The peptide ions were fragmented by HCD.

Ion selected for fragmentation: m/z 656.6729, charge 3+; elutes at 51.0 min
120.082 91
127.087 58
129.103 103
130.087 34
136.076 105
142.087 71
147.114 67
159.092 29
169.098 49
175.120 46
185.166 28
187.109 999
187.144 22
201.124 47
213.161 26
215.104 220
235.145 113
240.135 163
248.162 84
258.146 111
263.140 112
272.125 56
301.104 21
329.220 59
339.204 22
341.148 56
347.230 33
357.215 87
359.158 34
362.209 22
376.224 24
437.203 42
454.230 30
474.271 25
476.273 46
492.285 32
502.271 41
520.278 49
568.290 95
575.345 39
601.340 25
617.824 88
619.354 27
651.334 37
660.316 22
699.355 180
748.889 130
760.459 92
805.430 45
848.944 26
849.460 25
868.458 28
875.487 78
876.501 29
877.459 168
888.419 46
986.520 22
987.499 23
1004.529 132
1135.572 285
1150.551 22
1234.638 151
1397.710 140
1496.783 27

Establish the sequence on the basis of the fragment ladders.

The 3+ precursor ion, m/z 656.6729, has neutral mass 1966.997 Da.

Starting from water plus a proton (19.018), the y series reads from the C-terminus:
y1 147.114: +128.096 = K
y2 248.162: +101.048 = T
y3 347.230: +99.068 = V
y4 476.273: +129.043 = E
y5 575.345: +99.072 = V
y7 760.459: +185.114 = a gap that may be G + K (this step gives no order)
y8 875.487: +115.028 = D
y9 1004.529: +129.042 = E
y10 1135.572: +131.043 = M
y11 1234.638: +99.066 = V
y12 1397.710: +163.072 = Y
y13 1496.783: +99.073 = V
MH+ exceeds the last y ion by 471.22, corresponding to a gap of unknown composition

b ladder (N-terminus first), start = proton (1.007):
b2 215.104: +214.097 = a gap that may be D + V (this step gives no order)
b3 272.125: +57.021 = G
b4 359.158: +87.033 = S

Given the precursor mass, the b ion at 359.158 and the y ion at 1496.783 break bonds that are 113.07 apart: L/I

Result: <gap 214.097>GSLVYVMED<gap 185.114>VEVTK, incomplete where a mass is shown. I and L are not distinguished.

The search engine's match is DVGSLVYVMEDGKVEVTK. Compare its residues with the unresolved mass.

Gap 214.097 -> DV (214.095)
Gap 185.114 -> GK (185.116)
The peptide's calculated mass is 1966.992 Da.

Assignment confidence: very strong, 99%
Peak annotations: 129.103 (y1-H2O); 130.087 (y1-NH3); 136.076 (imm. Y); 147.114 (y1); 185.166 (internal LV-CO); 187.109 (a2); 201.124 (internal SL); 213.161 (internal LV); 215.104 (b2); 235.145 (internal VY-CO); 240.135 (internal GSL-H2O); 248.162 (y2); 258.146 (internal GSL); 263.140 (internal VY); 272.125 (b3); 329.220 (y3-H2O); 339.204 (internal KVE-H2O); 341.148 (b4-H2O); 347.230 (y3); 357.215 (internal KVE); 359.158 (b4); 362.209 (internal VYV); 376.224 (internal LVY); 454.230 (b5-H2O); 476.273 (y4); 568.290 (y10++); 575.345 (y5); 617.824 (y11++); 699.355 (y12++); 748.889 (y13++); 760.459 (y7); 805.430 (y14++); 848.944 (y15++); 868.458 (y16-H2O++); 875.487 (y8); 877.459 (y16++); 986.520 (y9-H2O); 987.499 (y9-NH3); 1004.529 (y9); 1135.572 (y10); 1234.638 (y11); 1397.710 (y12); 1496.783 (y13)